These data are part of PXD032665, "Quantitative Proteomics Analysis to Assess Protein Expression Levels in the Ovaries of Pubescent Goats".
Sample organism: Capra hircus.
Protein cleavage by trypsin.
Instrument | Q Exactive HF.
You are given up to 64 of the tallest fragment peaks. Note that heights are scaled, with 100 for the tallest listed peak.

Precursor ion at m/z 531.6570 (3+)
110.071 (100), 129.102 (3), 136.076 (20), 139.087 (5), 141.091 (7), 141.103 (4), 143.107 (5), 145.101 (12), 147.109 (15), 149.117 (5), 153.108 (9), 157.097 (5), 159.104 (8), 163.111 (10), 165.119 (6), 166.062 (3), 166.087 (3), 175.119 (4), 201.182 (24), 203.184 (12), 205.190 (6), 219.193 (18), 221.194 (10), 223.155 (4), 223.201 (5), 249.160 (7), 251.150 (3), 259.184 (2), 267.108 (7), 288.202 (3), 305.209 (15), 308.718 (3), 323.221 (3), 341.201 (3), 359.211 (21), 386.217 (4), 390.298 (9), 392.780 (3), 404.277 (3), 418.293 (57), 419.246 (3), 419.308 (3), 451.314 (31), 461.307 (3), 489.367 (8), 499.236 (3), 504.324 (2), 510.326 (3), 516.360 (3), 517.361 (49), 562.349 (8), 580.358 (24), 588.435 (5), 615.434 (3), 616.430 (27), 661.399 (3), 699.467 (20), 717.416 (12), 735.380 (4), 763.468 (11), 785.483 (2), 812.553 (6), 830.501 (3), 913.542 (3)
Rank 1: [+304.2054]-LVVM[+15.9949]LHEK[+304.2054]
Match confidence: 99%
Modifications: an iTRAQ 8-plex tag on the N-terminus, oxidation on M4 and an iTRAQ 8-plex tag on K8 | Calculated monoisotopic mass: 1591.9581 Da | Share of listed intensity explained: 62% | Measured neutral mass: 1591.949 Da
Interpreted peaks:
110.07 Imm-H
223.16 LH-CO internal
251.15 LH internal
267.11 HE internal
305.21 tag ion
359.21 y3 2+
390.30 a1
418.29 b1
451.31 y1
489.37 a2
510.33 precursor-CH4SO 3+
517.36 b2
562.35 y2-H2O
580.36 y2
588.44 a3
616.43 b3
699.47 b4-CH4SO
717.42 y3
763.47 b4
812.55 b5-CH4SO
830.50 y4
913.54 y5-CH4SO